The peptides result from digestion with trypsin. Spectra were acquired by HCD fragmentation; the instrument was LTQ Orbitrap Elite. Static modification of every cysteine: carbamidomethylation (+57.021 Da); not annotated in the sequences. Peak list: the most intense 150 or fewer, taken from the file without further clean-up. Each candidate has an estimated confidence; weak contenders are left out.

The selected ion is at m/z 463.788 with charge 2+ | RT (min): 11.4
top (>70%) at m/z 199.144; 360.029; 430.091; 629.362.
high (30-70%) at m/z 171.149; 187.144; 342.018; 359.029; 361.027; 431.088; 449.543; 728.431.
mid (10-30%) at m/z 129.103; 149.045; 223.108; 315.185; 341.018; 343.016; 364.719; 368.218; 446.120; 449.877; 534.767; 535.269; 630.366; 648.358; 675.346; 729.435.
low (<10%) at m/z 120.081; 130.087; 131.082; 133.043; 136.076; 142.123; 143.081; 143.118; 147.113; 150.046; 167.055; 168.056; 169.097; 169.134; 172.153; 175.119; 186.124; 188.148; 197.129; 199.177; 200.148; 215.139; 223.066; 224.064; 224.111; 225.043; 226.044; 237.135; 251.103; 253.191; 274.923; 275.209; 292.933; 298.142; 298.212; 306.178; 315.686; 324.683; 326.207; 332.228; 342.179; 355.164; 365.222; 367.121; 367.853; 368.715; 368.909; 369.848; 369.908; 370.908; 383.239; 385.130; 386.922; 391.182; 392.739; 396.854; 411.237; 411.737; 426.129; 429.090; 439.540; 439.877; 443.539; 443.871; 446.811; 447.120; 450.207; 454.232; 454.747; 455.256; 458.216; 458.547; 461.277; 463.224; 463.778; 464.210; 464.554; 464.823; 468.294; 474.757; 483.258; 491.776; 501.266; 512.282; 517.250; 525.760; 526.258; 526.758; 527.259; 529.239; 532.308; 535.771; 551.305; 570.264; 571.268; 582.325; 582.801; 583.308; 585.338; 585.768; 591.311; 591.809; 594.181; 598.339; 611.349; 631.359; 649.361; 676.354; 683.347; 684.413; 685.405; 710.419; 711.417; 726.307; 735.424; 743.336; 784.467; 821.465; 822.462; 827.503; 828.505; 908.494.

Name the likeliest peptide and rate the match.
VVVPAEGKK
Confidence: very strong
Alternatives: none found

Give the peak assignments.
629.362	y6
199.144	b2
171.149	a2
728.431	y7
630.366	y6+i
315.185	y6(2+)
729.435	y7+i
129.103	y1-H2O
364.719	y7(2+)
483.258	internal PAEGK
827.503	y8
298.212	b3
532.308	y5
147.113	y1
315.686	y6(2+)+i
200.148	b2+i
461.277	y4
332.228	y3
298.142	internal PAE
130.087	y1-NH3
710.419	y7-H2O
828.505	y8+i
172.153	a2+i
711.417	y7-H2O+i
611.349	y6-H2O
365.222	y7(2+)+i
355.164	internal PAEG
306.178	y6-H2O(2+)
275.209	y2

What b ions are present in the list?
b2 and b3.

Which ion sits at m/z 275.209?
Ion: y2. m/z: 275.209. Corresponds to the last 2 residues (KK), charge 1+.